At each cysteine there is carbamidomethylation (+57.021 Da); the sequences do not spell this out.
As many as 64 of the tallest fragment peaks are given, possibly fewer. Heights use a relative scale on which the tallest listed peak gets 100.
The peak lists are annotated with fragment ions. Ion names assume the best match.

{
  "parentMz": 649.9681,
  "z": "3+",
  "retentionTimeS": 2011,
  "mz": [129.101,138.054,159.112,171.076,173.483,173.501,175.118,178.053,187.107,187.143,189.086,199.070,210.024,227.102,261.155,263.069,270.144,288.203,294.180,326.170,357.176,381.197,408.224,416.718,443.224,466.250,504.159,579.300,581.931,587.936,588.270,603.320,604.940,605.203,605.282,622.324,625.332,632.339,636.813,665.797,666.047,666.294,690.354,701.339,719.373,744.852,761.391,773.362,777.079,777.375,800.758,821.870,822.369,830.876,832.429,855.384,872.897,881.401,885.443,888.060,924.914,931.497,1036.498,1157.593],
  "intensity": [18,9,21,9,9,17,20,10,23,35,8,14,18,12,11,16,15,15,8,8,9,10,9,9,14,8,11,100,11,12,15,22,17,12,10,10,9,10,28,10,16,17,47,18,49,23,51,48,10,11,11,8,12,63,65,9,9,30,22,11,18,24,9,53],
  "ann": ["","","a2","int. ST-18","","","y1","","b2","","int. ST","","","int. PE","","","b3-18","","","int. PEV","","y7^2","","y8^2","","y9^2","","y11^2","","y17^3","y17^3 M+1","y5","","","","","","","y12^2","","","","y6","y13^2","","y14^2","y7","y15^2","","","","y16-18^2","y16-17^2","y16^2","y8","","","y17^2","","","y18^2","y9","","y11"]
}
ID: VSTN[+0.9840]GSEDPEVAASGENKR
Posterior probability: 0.99
Modifications: deamidation on N4; Molecular formula: C77H126N24O35; Calculated mass: 1946.8817 Da; Precursor error: +0.4 ppm; Matched intensity: 62%; Bond coverage: 14 of 18; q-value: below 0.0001; From protein: E3 ubiquitin-protein ligase Itchy (Itch, Q8C863); Organism: Mus musculus

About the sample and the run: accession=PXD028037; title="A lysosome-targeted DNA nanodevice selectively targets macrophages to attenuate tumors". The sample analysed here came from Mus musculus. Peptides were generated by digestion with trypsin. Instrument = Orbitrap Fusion Lumos; fragmentation = HCD.